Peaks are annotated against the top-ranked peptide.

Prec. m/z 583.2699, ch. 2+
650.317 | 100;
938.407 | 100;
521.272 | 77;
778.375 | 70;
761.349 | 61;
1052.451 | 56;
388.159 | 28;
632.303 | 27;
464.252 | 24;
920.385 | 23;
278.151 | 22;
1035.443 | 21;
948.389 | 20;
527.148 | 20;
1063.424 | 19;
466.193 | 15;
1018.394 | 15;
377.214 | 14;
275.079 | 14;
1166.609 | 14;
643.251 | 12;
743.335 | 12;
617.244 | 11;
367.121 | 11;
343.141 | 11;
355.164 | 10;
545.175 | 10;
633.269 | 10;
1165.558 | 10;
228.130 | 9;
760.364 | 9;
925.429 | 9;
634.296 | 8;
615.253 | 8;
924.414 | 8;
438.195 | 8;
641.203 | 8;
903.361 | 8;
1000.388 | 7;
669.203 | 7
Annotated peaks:
mz,ion
228.130,b(2)
275.079,int. NC(cam)
278.151,y(2)
377.214,y(3)
388.159,b(3)
464.252,y(4)
521.272,y(5)
632.303,y(6)-H2O
650.317,y(6)
760.364,y(7)-H2O
761.349,y(7)-NH3
778.375,y(7)
920.385,y(8)-H2O
938.407,y(8)
1035.443,y(9)-NH3
1052.451,y(9)
Suggested sequence: LNC(cam)QEGSVMK, very strong, 99%
Chemical formula: C46H80N14O17S2; Mass error: -1.3 ppm; Intensity explained: 71%; Bond coverage: 8 of 9; Source protein: Ly6/PLAUR domain containing 10 (Lypd10, Q810N3); Species: Mus musculus; Precursor neutral mass: 1164.525 Da; Specificity: one end was not made by the enzyme; Order not fixed by the main ion series: M9-K10

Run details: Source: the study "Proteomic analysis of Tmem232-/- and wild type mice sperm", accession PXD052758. Species of origin: Mus musculus. The sample: material: sperm from caudal epididymis; time: 8 weeks old; multiplexed genotypes: Tmem232 knockout and wild type. Digested with trypsin. Instrument used: timsTOF Pro. Fragments with a clear isotope pattern were recalculated as singly charged ions.